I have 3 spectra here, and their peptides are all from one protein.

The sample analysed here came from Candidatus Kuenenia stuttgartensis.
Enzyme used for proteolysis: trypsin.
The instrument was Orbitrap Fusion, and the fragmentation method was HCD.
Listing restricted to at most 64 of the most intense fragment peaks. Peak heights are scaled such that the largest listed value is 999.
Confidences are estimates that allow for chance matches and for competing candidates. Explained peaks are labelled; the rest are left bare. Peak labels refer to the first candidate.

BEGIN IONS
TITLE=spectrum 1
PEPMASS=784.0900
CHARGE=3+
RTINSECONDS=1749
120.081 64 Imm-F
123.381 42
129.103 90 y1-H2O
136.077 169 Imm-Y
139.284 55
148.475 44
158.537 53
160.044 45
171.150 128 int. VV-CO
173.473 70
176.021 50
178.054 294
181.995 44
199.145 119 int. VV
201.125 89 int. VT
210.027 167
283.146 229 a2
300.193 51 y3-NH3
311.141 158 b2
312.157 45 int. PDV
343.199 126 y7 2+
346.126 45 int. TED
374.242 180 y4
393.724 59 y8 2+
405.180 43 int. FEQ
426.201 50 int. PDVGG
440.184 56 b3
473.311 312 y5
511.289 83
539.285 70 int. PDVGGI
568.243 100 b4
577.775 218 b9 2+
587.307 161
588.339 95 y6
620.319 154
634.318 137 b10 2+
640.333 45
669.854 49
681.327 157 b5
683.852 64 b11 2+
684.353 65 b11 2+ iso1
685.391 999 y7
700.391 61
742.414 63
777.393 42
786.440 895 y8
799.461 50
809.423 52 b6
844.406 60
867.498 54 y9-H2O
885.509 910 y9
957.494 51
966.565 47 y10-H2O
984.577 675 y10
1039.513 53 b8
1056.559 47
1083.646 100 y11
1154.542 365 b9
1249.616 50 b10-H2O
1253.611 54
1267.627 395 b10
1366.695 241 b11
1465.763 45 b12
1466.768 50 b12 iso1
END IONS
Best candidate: YFEQLKTEDLVVVTPDVGGIK
Chance of being right: 99%
Close rivals: none close

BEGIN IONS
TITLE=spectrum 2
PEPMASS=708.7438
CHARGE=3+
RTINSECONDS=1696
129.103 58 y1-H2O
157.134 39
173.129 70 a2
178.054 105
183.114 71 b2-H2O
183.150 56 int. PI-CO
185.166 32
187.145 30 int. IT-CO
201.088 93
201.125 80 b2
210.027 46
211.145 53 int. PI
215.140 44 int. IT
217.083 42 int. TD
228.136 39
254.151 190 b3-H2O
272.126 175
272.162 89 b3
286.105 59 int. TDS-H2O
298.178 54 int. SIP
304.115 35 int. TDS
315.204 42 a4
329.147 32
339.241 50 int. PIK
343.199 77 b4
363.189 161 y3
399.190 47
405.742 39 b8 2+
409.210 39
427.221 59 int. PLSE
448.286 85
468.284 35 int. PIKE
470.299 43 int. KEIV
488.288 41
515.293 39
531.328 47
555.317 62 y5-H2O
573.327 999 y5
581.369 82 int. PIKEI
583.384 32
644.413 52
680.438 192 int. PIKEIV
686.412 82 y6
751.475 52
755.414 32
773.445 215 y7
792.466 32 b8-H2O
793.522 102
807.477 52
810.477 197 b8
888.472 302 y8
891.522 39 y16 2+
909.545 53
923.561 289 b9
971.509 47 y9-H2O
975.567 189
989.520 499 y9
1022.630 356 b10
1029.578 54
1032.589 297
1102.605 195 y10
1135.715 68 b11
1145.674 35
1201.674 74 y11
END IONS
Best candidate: LSAAPIKEIVITDSIPLSEK
Chance of being right: 99%
Close rivals: none close

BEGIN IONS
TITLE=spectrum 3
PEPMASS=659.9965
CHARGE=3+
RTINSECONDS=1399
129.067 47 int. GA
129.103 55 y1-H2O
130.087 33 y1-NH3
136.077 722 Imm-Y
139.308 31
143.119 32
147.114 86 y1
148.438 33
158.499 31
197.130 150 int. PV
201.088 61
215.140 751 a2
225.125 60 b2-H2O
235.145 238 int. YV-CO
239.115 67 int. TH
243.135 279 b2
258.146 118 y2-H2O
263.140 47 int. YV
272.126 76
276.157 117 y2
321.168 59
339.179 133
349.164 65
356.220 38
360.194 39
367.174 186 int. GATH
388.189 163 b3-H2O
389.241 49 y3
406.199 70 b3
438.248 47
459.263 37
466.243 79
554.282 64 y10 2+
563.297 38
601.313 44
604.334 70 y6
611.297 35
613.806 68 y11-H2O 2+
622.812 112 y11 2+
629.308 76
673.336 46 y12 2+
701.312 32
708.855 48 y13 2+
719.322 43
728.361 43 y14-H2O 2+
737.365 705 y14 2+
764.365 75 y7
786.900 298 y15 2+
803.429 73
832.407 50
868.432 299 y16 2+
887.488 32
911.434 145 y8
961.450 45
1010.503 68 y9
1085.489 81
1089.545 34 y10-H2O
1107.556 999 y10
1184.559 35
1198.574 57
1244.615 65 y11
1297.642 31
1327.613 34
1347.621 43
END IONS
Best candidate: EIYVGATHPVFC(cam)GSAIEK
Chance of being right: 99%
Close rivals: none close

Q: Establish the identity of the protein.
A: Ribose-phosphate pyrophosphokinase (PrsA, Q1Q7H2, Kuenenia stuttgartiensis).

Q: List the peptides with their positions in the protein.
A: YFEQLKTEDLVVVTPDVGGIK (163-183), EIYVGATHPVFCGSAIEK (250-267), LSAAPIKEIVITDSIPLSEK (268-287).

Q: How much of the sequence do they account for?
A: A total of 59 of 322 residues (18%).